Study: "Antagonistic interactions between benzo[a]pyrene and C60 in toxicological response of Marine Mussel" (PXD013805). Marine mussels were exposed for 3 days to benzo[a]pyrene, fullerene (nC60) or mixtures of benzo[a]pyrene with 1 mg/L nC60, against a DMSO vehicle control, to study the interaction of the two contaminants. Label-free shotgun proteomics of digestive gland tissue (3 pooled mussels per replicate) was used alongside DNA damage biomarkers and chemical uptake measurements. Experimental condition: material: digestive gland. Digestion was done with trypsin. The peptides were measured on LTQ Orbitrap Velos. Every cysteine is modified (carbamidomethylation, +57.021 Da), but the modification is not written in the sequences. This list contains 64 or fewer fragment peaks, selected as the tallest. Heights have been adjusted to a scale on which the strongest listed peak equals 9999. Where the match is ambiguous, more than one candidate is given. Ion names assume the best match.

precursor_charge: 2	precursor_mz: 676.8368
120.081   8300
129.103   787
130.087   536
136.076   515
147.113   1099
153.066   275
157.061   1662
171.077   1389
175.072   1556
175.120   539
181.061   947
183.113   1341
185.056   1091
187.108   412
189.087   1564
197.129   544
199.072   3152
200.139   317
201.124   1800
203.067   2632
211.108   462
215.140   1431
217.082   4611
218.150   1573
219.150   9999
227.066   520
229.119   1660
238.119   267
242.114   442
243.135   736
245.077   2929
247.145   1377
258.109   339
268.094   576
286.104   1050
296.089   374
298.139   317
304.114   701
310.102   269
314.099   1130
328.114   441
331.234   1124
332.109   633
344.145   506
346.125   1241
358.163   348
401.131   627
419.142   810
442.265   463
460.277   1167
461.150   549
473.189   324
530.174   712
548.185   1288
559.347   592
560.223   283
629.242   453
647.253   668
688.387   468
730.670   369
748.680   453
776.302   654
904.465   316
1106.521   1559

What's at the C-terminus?
That is lysine (K).

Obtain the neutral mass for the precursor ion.
1351.659 Da, i.e. (m/z − 1.00728) × 2.

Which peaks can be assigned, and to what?
120.081 (immonium F), 129.103 (y1-H2O+), 130.087 (y1-NH3+), 147.113 (y1+), 175.072 (internal SD-CO), 185.056 (internal SD-H2O), 187.108 (internal VS), 189.087 (internal DT-CO), 199.072 (internal DT-H2O), 200.139 (y2-H2O+), 201.124 (y2-NH3+), 203.067 (internal SD), 211.108 (internal EV-H2O), 215.140 (internal EL-CO), 217.082 (internal DT), 218.150 (y2+), 219.150 (a2+), 227.066 (internal DE-H2O), 229.119 (internal EV), 243.135 (internal EL), 245.077 (internal DE), 247.145 (b2+), 286.104 (internal SDT-H2O), 304.114 (internal SDT), 314.099 (internal DTD-H2O), 328.114 (internal TDE-H2O), 331.234 (y3+), 332.109 (internal DTD), 344.145 (internal DEV), 346.125 (internal TDE), 358.163 (internal EVE), 419.142 (internal SDTD), 442.265 (y4-H2O+), 460.277 (y4+), 461.150 (internal DTDE), 473.189 (internal DEVE), 559.347 (y5+), 688.387 (y6+), 904.465 (y8+), 1106.521 (y10+)

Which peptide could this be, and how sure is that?
FVSDTDEVELAK
Reliability: 99%